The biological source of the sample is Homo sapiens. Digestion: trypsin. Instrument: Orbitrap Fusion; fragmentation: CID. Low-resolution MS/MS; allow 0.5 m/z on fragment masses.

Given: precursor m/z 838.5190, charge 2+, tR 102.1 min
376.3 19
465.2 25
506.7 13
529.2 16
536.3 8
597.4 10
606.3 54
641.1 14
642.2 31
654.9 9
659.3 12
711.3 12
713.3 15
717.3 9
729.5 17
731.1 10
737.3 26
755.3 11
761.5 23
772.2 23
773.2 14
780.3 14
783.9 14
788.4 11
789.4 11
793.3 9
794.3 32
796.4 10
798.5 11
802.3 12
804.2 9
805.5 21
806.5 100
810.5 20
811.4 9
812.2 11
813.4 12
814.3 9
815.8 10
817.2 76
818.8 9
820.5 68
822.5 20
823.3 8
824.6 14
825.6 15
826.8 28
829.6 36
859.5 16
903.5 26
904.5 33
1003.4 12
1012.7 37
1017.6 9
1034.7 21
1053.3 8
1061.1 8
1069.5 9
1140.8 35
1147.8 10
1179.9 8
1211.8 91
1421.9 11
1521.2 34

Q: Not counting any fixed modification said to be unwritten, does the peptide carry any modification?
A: Yes. Modification entry: a TMT 6/10/11-plex tag on the N-terminus and acetylation on K7.

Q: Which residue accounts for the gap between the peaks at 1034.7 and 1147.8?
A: The step is 113.1; leucine or isoleucine (L/I) has residue mass 113.1 and matches it.

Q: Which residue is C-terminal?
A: That is histidine (H).

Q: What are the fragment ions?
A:
ion	m/z
y4	465.2
y5 +A	536.3
y9	1034.7
y10 +I	1147.8
b3 +(tmt)-SVL	529.2
b4 +I	642.2
b5 +S	729.5
b7 +LK(ac)	1012.7
b8 +Q	1140.8
b9 +A	1211.8
b9^2+	606.3
b11 +PL	1421.9
b12 +V	1521.2
y9-NH3	1017.6
b6-H2O	824.6
p-H2O^2+	829.6

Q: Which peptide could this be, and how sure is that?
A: (tmt)-SVLISLK(ac)QAPLVH (confidence 0.99)